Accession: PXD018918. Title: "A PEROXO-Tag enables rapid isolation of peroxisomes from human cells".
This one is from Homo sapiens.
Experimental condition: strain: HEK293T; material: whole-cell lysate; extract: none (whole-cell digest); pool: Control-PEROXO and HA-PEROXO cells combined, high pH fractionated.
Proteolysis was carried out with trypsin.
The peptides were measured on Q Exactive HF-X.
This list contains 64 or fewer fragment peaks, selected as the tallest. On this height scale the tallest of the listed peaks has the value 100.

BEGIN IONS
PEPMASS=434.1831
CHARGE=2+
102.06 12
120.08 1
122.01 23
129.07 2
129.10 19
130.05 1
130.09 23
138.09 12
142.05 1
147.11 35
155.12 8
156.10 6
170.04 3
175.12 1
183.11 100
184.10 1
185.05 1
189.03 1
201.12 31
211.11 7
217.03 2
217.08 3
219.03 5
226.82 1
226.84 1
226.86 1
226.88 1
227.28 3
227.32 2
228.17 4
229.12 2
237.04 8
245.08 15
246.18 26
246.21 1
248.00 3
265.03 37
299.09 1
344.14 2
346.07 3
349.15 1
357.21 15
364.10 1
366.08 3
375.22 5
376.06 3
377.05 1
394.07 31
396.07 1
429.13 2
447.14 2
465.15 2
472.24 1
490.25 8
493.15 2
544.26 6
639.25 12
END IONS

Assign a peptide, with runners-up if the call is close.
EVC(+45.99)DEVK (prob. 0.99)

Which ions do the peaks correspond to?
147.11 (y(1)), 246.18 (y(2)), 375.22 (y(3)), 490.25 (y(4)), 639.25 (y(5)), 229.12 (b(2)), 129.10 (y(1)-H2O), 130.09 (y(1)-NH3), 228.17 (y(2)-H2O), 357.21 (y(3)-H2O), 472.24 (y(4)-H2O), 211.11 (b(2)-H2O), 102.06 (a(1)), 201.12 (a(2)), 344.14 (internal DEV), 364.10 (internal VC(+45.99)D), 376.06 (internal C(+45.99)DE-H2O), 394.07 (internal C(+45.99)DE)

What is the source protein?
Serine hydroxymethyltransferase, mitochondrial (SHMT2, P34897), residues 239 to 245.

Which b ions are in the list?
b2.